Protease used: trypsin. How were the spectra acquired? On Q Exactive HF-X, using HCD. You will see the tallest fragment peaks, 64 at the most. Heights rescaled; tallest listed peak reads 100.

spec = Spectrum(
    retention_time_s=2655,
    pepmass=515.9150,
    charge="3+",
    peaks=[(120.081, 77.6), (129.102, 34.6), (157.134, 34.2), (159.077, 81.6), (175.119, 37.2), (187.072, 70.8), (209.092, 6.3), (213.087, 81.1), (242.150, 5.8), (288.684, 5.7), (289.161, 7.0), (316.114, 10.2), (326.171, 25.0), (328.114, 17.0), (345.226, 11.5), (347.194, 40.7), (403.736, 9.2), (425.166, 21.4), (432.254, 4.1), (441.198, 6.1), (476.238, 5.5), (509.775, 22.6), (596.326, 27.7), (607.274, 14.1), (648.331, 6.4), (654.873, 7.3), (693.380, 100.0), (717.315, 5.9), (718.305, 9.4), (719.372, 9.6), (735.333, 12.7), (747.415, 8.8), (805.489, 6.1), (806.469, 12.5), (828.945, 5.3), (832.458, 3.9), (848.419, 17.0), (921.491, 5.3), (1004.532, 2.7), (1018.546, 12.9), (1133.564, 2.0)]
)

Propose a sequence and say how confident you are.
1) DAEPDPDLPGGGLHR [99%]

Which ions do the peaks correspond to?
  175.12 y1
  596.33 y6
  693.38 y7
  347.19 y7++
  806.47 y8
  403.74 y8++
  921.49 y9
  1018.55 y10
  509.78 y10++
  1133.56 y11
  187.07 b2
  316.11 b3
  159.08 a2
  213.09 internal PD
  326.17 internal PDL
  328.11 internal DPD
  425.17 internal PDPD
  441.20 internal DPDL
Likely co-fragmented peptide: ALLQMAEEK, 2+, precursor 516.77. Ions: y4 476.24, y5 607.27, y6 735.33, y7 848.42